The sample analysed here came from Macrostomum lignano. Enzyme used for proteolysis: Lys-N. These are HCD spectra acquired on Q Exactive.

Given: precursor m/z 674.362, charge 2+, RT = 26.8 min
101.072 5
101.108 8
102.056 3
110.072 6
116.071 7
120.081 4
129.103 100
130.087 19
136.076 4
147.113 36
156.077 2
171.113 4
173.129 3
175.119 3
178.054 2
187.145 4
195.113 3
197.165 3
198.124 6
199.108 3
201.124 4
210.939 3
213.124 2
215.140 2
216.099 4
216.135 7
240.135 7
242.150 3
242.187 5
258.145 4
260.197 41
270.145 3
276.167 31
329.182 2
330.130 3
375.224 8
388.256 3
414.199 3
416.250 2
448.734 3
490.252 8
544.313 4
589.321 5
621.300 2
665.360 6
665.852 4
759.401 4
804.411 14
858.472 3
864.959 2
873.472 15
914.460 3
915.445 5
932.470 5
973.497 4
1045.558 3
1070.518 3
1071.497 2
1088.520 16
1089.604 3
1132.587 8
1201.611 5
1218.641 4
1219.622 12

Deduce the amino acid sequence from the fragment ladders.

For precursor m/z 674.362 and charge 2+: neutral mass 1346.709 Da.

y ladder as read from the C-terminus, with water plus a proton (19.018) as the base:
y1 147.113: +128.095 = K
y2 260.197: +113.084 = L/I
y3 375.224: +115.027 = D
y4 490.252: +115.028 = D
y5 589.321: +99.069 = V
y7 804.411: +215.090 = a gap that may be N + T, or Q + S (this step gives no order)
y8 932.470: +128.059 = Q
y9 1045.558: +113.088 = L/I
y10 1132.587: +87.029 = S
y11 1219.622: +87.035 = S
The gap from the last y ion to the whole peptide (MH+) is 128.09, which corresponds to K

The b ladder begins at 1.007 (a proton) and is read from the N-terminus:
b2 216.135: +215.128 = a gap that may be K + S (this step gives no order)
b4 416.250: +200.115 = a gap that may be L/I + S, or T + V (this step gives no order)
b5 544.313: +128.063 = Q
b7 759.401: +215.088 = a gap that may be N + T, or Q + S (this step gives no order)
b8 858.472: +99.071 = V
b9 973.497: +115.025 = D
b10 1088.520: +115.023 = D
b11 1201.611: +113.091 = L/I
Gap from the last b ion to MH+ - H2O: 128.10 = K

Sequence with mass gaps: KSSLQ(215.088 Da)VDDLK. Mass does not tell L from I, so L stands for either.

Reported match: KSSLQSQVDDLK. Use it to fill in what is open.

- SQ: calculated 215.091, observed 215.088
Whole peptide: calculated 1346.704 Da, measured 1346.709.

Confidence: secure, 99%
Peak assignments: y1+ +K (147.113), y2+ +L (260.197), y3+ +D (375.224), y4+ +D (490.252), y5+ +V (589.321), y7+ +SQ (804.411), y8+ +Q (932.470), y9+ +L (1045.558), y10+ +S (1132.587), y11+ +S (1219.622), b2+ +KS (216.135), b4+ +SL (416.250), b5+ +Q (544.313), b7+ +SQ (759.401), b8+ +V (858.472), b9+ +D (973.497), b10+ +D (1088.520), b11+ +L (1201.611), y1-H2O+ (129.103), y1-NH3+ (130.087), y2-H2O+ (242.187), y8-H2O+ (914.460), y8-NH3+ (915.445), b2-H2O+ (198.124), b2-NH3+ (199.108), b10-H2O+ (1070.518), b10-NH3+ (1071.497), a1+ (101.108), a4+ (388.256), prec-H2O++ (665.360), prec-NH3++ (665.852), SL-CO internal (173.129), SL internal (201.124), QS internal (216.099), LQ internal (242.150), SLQ internal (329.182), VDD internal (330.130), immonium Q (101.072)